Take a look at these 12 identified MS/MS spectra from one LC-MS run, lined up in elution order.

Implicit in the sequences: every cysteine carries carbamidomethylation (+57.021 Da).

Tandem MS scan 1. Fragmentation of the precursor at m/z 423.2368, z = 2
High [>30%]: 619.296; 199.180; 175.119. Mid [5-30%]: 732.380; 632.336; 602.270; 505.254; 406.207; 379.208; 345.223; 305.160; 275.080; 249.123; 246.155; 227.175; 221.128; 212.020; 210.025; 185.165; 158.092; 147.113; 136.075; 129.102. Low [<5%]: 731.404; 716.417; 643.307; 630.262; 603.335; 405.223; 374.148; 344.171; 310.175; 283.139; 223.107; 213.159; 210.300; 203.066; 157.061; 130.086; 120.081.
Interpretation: LINCVAR
Assignment confidence: firm, 99%
Lower-ranked matches: none found
Elemental formula: C35H64N12O10S
Protein match: Alpha-1,4 glucan phosphorylase (LOC116296092, A0A6P8HU41)
Assignments:
mz,ion
158.092,y1-NH3
175.119,y1
199.180,a2
227.175,b2
246.155,y2
275.080,NC internal
345.223,y3
374.148,NCV internal
505.254,y4
602.270,y5-NH3
619.296,y5
732.380,y6

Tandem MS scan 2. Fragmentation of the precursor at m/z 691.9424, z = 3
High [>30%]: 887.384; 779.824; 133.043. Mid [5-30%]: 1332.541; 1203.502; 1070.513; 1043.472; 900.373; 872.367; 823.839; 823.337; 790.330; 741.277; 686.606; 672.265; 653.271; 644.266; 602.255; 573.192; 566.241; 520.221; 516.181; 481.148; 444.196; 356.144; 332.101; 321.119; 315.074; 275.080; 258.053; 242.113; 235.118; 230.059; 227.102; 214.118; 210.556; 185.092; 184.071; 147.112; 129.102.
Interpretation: CNGPSPEECGVPHSCCVK
Assignment confidence: good, 90%
Lower-ranked matches: none found
Elemental formula: C81H128N26O30S4
Protein match: Tetraspanin (LOC116305016, A0A6P8IUG2)
Assignments:
mz,ion
129.102,y1-H2O
133.043,a1
147.112,y1
185.092,PS internal
227.102,PE internal
235.118,PH internal
242.113,GPS internal
258.053,b2-NH3
275.080,b2
315.074,b3-NH3
332.101,b3
356.144,PEE internal
444.196,y7^2
516.181,b5
566.241,y4
573.192,PEECG internal
602.255,y10^2
653.271,y5
672.265,PEECGV internal
741.277,PHSCCV internal
779.824,y13^2
790.330,y6
823.337,y14^2
823.839,y14^2 13C
887.384,y7
900.373,y16^2
1043.472,y9
1203.502,y10
1332.541,y11

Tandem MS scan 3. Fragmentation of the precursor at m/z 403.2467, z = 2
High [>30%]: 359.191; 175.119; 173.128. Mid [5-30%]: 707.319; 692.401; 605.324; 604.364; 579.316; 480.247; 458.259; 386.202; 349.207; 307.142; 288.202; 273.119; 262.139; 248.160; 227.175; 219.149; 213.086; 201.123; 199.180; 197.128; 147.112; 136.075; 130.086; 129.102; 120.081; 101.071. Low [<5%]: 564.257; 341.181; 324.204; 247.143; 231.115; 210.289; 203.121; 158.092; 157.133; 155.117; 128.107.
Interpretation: IIVMTTK
Assignment confidence: firm, 99%
Lower-ranked matches: none found
Elemental formula: C36H68N8O10S
Protein match: protein-tyrosine-phosphatase (LOC116294928, A0A6P8HSR6)
Assignments:
mz,ion
129.102,y1-H2O
130.086,y1-NH3
147.112,y1
199.180,a2
227.175,b2
248.160,y2
349.207,y3
480.247,y4
579.316,y5
692.401,y6

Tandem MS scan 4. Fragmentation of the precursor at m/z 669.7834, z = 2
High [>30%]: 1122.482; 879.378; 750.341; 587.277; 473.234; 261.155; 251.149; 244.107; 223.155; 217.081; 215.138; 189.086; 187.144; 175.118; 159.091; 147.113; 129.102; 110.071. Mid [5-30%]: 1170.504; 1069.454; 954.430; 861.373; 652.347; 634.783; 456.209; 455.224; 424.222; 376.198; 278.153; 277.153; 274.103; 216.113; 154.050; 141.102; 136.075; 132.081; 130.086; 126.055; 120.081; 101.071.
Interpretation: SEGWEYNPDNK
Assignment confidence: firm, 99%
Lower-ranked matches: none found
Elemental formula: C58H79N15O22
Protein match: Lipoxygenase homology domain-containing protein 1-like (LOC116308302, A0A6P8J4E4)
Assignments:
mz,ion
129.102,y1-H2O
130.086,y1-NH3
136.075,imm Y
147.113,y1
159.091,imm W
189.086,a2
216.113,GW-CO internal
217.081,b2
244.107,GW internal
261.155,y2
274.103,b3
455.224,y4-H2O
456.209,y4-NH3
473.234,y4
587.277,y5
750.341,y6
861.373,y7-H2O
879.378,y7
1122.482,y9

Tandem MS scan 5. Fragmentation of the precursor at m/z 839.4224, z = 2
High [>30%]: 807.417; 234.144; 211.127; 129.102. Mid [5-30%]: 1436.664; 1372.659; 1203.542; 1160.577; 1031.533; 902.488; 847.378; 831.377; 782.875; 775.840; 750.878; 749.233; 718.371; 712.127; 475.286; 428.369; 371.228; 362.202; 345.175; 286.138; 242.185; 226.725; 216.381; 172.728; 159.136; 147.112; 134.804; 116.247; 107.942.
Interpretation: IKEM[Oxidation]EEALNELQSK
Assignment confidence: firm, 99%
Lower-ranked matches: none found
Elemental formula: C70H120N18O27S
Protein match: Major antigen-like (LOC116302485, A0A6P8ILG1)
Assignments:
mz,ion
129.102,y1-H2O
147.112,y1
234.144,y2
242.185,b2
345.175,y3-NH3
362.202,y3
371.228,b3
475.286,y4
718.371,y6
750.878,y13-CH4SO^2
782.875,y13^2
807.417,p-CH4SO^2
847.378,b7
902.488,y8
1031.533,y9
1160.577,y10
1203.542,b10
1372.659,y12-CH4SO
1436.664,y12

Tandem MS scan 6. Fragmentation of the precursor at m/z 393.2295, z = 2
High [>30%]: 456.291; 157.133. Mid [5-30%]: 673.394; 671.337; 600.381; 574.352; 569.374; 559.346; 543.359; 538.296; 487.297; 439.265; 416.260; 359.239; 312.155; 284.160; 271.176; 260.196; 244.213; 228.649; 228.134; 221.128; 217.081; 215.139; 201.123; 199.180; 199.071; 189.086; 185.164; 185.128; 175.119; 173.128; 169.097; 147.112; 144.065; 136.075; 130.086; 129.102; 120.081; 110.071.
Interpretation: DTLPALR
Assignment confidence: good, 95%
Lower-ranked matches: none found
Elemental formula: C34H60N10O11
Protein match: dynamin GTPase (LOC116296181, A0A6P8I518)
Assignments:
mz,ion
157.133,AL-CO internal
169.097,PA internal
175.119,y1
185.128,AL internal
189.086,a2
199.071,b2-H2O
215.139,TL internal
217.081,b2
228.649,y4^2
271.176,y2-NH3
312.155,b3-H2O
359.239,y3
439.265,y4-NH3
456.291,y4
569.374,y5

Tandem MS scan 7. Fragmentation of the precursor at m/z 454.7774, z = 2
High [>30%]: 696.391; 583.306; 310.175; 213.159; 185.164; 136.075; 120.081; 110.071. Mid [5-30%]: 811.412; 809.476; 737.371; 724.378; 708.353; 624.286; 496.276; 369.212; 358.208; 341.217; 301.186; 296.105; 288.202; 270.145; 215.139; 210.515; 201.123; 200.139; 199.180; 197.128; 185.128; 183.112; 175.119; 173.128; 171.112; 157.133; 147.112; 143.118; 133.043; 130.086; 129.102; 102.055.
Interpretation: VLLSSVYK
Assignment confidence: firm, 99%
Lower-ranked matches: none found
Elemental formula: C43H73N9O12
Protein match: Probable glycerol kinase (LOC116303129, A0A6P8INL1)
Assignments:
mz,ion
129.102,y1-H2O
130.086,y1-NH3
136.075,imm Y
147.112,y1
173.128,LS-CO internal
183.112,LS-H2O internal
185.164,a2
201.123,LS internal
213.159,b2
310.175,y2
496.276,y4
583.306,y5
696.391,y6
809.476,y7

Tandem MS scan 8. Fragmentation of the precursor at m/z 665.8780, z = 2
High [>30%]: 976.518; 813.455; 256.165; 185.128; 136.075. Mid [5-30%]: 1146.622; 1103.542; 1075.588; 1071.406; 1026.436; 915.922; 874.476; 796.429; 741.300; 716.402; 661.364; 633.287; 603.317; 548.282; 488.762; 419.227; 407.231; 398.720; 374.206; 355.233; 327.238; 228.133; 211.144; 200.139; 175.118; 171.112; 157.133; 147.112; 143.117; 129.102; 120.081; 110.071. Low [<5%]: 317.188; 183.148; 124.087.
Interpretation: ALAVYPLNTNVR
Assignment confidence: firm, 99%
Lower-ranked matches: none found
Elemental formula: C60H99N17O17
Assignments:
mz,ion
136.075,imm Y
143.117,AV-CO internal
157.133,a2
171.112,AV internal
175.118,y1
183.148,PL-CO internal
185.128,b2
200.139,LN-CO internal
211.144,PL internal
228.133,LN internal
256.165,b3
327.238,a4
355.233,b4
374.206,YPL internal
398.720,y7-NH3^2
407.231,y7^2
488.762,y8^2
603.317,y5
716.402,y6
796.429,y7-NH3
813.455,y7
976.518,y8
1075.588,y9
1146.622,y10

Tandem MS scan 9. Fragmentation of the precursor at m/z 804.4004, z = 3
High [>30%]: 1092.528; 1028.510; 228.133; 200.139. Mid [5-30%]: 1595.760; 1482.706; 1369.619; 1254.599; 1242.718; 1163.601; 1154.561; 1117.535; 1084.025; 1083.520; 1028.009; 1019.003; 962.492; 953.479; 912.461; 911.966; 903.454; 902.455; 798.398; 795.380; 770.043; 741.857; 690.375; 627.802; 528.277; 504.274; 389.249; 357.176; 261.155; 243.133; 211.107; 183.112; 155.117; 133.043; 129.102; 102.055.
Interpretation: NLEMTNLLLDHGASPDSVDKNK
Assignment confidence: firm, 99%
Lower-ranked matches: none found
Elemental formula: C101H167N29O37S
Assignments:
mz,ion
102.055,imm E
129.102,y1-H2O
200.139,a2
211.107,b2-NH3
228.133,b2
243.133,LE internal
261.155,y2
357.176,b3
389.249,y3
504.274,y4
627.802,y12^2
690.375,y6
741.857,y14^2
795.380,b15-NH3^2
798.398,y15^2
902.455,y8
903.454,y17-NH3^2
911.966,y17^2
912.461,y17^2 13C
953.479,y18-H2O^2
962.492,y18^2
1019.003,y19-H2O^2
1028.009,y19^2
1028.510,y19^2 13C
1083.520,y20-H2O^2
1084.025,y20-NH3^2
1092.528,y20^2
1117.535,y11
1254.599,y12
1369.619,y13
1482.706,y14

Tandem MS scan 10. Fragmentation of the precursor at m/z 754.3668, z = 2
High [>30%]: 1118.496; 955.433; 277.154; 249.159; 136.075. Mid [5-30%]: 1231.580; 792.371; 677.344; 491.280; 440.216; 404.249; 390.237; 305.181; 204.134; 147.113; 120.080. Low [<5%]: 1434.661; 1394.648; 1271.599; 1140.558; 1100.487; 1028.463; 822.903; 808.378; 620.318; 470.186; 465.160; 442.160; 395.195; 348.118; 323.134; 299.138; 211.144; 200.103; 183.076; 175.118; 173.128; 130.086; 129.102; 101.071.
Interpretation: LYLYYDGESVTGK
Assignment confidence: firm, 99%
Lower-ranked matches: none found
Elemental formula: C70H102N14O23
Protein match: Vacuolar protein sorting-associated protein 26B-like (LOC116307867, A0A6P8J275)
Assignments:
mz,ion
129.102,y1-H2O
130.086,y1-NH3
136.075,imm Y
147.113,y1
204.134,y2
249.159,a2
277.154,b2
305.181,y3
390.237,b3
404.249,y4
440.216,YLY internal
442.160,YYD internal
465.160,YDGE internal
491.280,y5
620.318,y6
677.344,y7
792.371,y8
955.433,y9
1100.487,y10-H2O
1118.496,y10
1231.580,y11
1394.648,y12

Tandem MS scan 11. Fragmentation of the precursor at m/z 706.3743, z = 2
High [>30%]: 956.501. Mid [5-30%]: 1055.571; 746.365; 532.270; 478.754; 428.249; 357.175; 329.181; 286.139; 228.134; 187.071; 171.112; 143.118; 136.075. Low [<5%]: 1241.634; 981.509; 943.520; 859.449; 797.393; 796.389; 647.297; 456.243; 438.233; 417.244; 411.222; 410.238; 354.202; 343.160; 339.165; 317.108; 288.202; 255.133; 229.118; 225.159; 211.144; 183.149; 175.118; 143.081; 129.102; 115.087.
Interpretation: GLGEVPIVDDELR
Assignment confidence: firm, 99%
Lower-ranked matches: none found
Elemental formula: C61H102N16O22
Protein match: Coatomer subunit beta (LOC116298079, A0A6P8IBR2)
Assignments:
mz,ion
143.118,a2
171.112,b2
175.118,y1
183.149,PI-CO internal
187.071,GE internal
211.144,PI internal
228.134,b3
229.118,EV internal
286.139,GEV internal
288.202,y2
329.181,a4
339.165,b4-H2O
357.175,b4
417.244,y3
428.249,a5
438.233,b5-H2O
456.243,b5
478.754,y8^2
532.270,y4
647.297,y5
746.365,y6
859.449,y7
956.501,y8
1055.571,y9
1241.634,y11

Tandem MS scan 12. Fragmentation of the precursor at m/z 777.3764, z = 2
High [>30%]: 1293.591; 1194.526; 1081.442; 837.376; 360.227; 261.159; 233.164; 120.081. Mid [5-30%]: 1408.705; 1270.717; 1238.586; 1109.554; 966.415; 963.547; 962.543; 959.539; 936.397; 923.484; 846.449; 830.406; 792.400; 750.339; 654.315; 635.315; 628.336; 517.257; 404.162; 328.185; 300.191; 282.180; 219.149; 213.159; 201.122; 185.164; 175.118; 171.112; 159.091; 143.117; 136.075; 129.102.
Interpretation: IFVLDESDEMLSR
Assignment confidence: firm, 99%
Lower-ranked matches: none found
Elemental formula: C67H108N16O24S
Protein match: RNA helicase (LOC116293930, A0A6P8HNP3)
Assignments:
mz,ion
120.081,imm F
175.118,y1
185.164,VL-CO internal
201.122,LS internal
213.159,VL internal
233.164,a2
261.159,b2
328.185,VLD internal
360.227,b3
635.315,y5
750.339,y6
837.376,y7
966.415,y8
1081.442,y9
1194.526,y10
1293.591,y11

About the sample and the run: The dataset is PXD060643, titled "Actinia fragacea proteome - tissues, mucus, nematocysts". Taxon: Actinia fragacea. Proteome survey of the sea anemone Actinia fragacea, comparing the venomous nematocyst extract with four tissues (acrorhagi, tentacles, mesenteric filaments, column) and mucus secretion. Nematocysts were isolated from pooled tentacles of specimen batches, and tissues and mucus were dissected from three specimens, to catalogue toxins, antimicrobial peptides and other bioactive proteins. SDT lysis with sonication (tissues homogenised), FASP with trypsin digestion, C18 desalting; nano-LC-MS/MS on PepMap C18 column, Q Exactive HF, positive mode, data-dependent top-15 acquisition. The sample: material: nematocysts; extract: SDT buffer protein extract, trypsin digest. Proteolysis: trypsin. Instrument of acquisition: Q Exactive HF.